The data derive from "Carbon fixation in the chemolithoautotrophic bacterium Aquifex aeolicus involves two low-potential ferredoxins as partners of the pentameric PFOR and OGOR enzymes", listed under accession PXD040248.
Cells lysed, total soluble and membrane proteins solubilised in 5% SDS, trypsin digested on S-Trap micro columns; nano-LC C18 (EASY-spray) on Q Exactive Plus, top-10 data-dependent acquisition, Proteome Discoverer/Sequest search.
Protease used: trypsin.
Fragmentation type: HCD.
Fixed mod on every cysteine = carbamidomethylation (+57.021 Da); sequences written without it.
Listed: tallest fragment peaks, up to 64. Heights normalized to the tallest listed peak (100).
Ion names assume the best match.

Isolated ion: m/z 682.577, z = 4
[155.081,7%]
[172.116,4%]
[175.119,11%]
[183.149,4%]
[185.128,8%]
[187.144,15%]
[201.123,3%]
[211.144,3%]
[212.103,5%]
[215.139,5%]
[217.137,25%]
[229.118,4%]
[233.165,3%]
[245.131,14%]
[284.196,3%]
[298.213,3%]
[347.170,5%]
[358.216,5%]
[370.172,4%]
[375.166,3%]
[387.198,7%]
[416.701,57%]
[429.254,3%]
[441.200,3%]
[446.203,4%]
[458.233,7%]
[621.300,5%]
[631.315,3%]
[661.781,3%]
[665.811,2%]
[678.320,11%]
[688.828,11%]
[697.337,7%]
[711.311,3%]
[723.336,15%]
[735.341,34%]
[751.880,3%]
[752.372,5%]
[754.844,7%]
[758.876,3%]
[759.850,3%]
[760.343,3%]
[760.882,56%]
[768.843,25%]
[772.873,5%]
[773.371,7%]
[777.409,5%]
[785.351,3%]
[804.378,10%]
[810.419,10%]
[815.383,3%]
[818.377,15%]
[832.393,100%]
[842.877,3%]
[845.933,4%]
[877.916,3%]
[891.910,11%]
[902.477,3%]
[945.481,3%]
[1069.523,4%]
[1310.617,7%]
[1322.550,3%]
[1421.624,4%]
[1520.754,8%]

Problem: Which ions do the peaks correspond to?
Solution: 175.119 = y(1) +R | 387.198 = y(3) +PD | 458.233 = y(4) +A | 621.300 = y(5) +Y | 678.320 = y(6) +G | 735.341 = y(7) +G | 832.393 = y(8) +P | 416.701 = y(8)++ | 945.481 = y(9) +I | 215.139 = b(2) +TI | 631.315 = b(10)++ | 688.828 = b(11)++ +D | 768.843 = b(12)++ +C | 818.377 = b(13)++ +V | 891.910 = b(14)++ +F | 370.172 = y(3)-NH3 | 187.144 = a(2) | 155.081 = int. PG | 183.149 = int. IP-CO | 211.144 = int. IP | 212.103 = int. PGG | 375.166 = int. PGGY | 446.203 = int. PGGYA

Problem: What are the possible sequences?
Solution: TIKDVYHQEFDCVFIPGGYAPDR
Probability correct: 99%

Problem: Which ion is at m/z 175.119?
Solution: At m/z 175.119 the ion is y(1), which denotes the last residue (R), charge 1+.

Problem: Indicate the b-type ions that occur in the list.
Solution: b2, b10, b11, b12, b13 and b14.

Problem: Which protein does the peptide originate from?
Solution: Protease I (pfpI, O66869), residues 54 to 76.

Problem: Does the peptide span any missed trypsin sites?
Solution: Yes, 1: after K3.